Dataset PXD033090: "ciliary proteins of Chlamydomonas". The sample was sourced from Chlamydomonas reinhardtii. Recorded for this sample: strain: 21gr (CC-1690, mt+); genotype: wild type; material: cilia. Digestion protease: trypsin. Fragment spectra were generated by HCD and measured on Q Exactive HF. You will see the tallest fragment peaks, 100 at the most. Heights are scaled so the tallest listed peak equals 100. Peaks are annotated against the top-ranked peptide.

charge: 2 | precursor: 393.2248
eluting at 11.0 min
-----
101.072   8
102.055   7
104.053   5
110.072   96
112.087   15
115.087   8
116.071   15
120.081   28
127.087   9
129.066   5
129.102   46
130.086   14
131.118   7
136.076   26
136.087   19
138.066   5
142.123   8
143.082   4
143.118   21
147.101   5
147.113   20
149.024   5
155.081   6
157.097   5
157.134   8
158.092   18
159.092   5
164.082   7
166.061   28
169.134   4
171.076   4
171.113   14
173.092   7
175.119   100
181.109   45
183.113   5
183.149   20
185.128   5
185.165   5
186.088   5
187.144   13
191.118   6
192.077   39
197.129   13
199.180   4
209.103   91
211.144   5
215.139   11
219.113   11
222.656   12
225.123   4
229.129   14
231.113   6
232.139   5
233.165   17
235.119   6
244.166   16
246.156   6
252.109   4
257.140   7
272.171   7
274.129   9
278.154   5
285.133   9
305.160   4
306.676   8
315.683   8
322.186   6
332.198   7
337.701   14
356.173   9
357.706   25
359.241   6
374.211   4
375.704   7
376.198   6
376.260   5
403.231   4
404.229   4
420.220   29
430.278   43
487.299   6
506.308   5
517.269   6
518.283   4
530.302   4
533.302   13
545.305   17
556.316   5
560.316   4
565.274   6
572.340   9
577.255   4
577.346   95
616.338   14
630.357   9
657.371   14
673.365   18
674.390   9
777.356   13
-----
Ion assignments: 110.072 -> immonium H, 112.087 -> immonium R-NH3, 120.081 -> immonium F, 157.134 -> int(AL-CO), 158.092 -> y1-NH3, 175.119 -> y1, 181.109 -> a2, 185.128 -> int(AL), 191.118 -> int(FA-CO), 209.103 -> b2, 219.113 -> int(FA), 229.129 -> y2-NH3, 246.156 -> y2, 257.140 -> int(HF-CO), 285.133 -> int(HF), 332.198 -> int(FAL), 356.173 -> b3, 357.706 -> y6++, 359.241 -> y3, 430.278 -> y4, 560.316 -> y5-NH3, 577.346 -> y5
Candidate: AHFALAR (confidence 99%)
Modified residues: none; Mass error: +0.8 ppm; Bonds covered: 6 of 6; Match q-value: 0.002; Protein: Uncharacterized protein (CHLRE_17g740261v5, A0A2K3CRP4); Position in protein: 253-259; Protein's organism: Chlamydomonas reinhardtii; Precursor neutral mass: 784.435 Da